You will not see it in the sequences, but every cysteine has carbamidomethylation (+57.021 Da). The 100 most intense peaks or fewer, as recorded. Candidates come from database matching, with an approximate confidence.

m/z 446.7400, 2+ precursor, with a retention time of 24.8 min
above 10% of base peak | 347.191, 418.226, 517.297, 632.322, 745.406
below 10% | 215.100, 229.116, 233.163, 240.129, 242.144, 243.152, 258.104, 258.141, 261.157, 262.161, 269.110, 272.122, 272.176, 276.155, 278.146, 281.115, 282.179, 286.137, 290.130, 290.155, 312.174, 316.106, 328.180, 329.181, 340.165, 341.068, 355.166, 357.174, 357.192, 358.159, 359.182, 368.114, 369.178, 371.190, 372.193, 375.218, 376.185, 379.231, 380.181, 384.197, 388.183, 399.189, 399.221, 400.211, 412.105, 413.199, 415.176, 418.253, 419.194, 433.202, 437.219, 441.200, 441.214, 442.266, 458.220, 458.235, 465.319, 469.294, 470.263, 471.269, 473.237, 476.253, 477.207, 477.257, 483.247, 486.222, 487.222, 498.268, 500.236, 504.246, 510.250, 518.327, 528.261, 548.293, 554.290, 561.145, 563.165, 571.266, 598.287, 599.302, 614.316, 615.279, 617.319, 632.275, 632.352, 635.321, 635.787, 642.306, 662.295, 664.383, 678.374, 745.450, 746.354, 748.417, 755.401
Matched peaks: 215.100 (int DV), 229.116 (int ID), 233.163 (a2), 258.141 (y2-H2O), 261.157 (b2), 272.122 (int AAE), 276.155 (y2), 286.137 (int DVA), 329.181 (y3-H2O), 347.191 (y3), 357.174 (int DVAA), 371.190 (int VAAE), 372.193 (int VAAE 13C), 376.185 (b3), 399.221 (int IDVA), 418.226 (y4), 517.297 (y5), 614.316 (y6-H2O), 632.322 (y6), 745.406 (y7)
Potential peptides:
* FIDVAAEK (confidence 99%)
PTMs: none
Elemental formula: C41H65N9O13
Mass error: -5.3 ppm
Share of listed intensity explained: 75%
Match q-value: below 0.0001
Taxon: Caulobacter vibrioides
Specificity: one end was not made by the enzyme
Residues whose order the peaks leave open: E7-K8

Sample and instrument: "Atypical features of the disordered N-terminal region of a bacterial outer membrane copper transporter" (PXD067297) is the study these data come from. The sample was prepared from Caulobacter vibrioides NA1000. Sample details: strain: NA1000; medium: PYE. Digestion of the proteins employed trypsin. Measurements were performed with timsTOF Pro as the instrument.